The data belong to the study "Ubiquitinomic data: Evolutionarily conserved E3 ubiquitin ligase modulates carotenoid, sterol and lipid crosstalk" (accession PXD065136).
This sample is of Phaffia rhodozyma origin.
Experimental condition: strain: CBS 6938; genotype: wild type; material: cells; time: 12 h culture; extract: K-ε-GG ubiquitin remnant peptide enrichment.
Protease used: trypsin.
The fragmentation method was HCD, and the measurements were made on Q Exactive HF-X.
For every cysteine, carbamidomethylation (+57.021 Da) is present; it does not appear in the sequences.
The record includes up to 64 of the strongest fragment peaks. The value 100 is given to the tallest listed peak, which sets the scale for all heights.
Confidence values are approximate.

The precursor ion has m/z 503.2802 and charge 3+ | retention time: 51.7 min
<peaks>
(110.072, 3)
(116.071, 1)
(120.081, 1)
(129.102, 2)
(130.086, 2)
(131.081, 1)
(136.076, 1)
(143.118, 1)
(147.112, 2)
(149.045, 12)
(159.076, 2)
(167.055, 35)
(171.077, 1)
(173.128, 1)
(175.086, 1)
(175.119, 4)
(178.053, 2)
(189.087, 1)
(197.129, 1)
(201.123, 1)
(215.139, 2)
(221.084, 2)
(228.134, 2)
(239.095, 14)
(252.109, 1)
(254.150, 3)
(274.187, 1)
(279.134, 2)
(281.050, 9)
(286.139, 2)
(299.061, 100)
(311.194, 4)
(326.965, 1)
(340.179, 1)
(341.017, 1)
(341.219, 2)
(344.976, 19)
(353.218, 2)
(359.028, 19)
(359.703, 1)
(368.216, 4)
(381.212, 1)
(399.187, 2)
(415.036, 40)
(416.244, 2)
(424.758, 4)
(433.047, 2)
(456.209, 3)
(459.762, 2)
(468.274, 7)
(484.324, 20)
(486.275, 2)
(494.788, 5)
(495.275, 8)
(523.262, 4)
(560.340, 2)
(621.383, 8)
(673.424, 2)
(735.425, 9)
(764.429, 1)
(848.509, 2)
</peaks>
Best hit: LNEHNVQLAQLTK
Confidence: fairly high
Also possible: none found
PTMs: none
Molecular formula: C65H110N20O21
Calculated mass: 1506.8154 Da
Error: +2.2 ppm
Intensity explained: 4%
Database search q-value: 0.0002
Precursor neutral mass: 1506.819 Da
Peak labels:
imm H 110.07
y5 560.34
y6 673.42
b2 228.13
y1 147.11
y1-H2O 129.10
y1-NH3 130.09
y2-NH3(2+) 116.07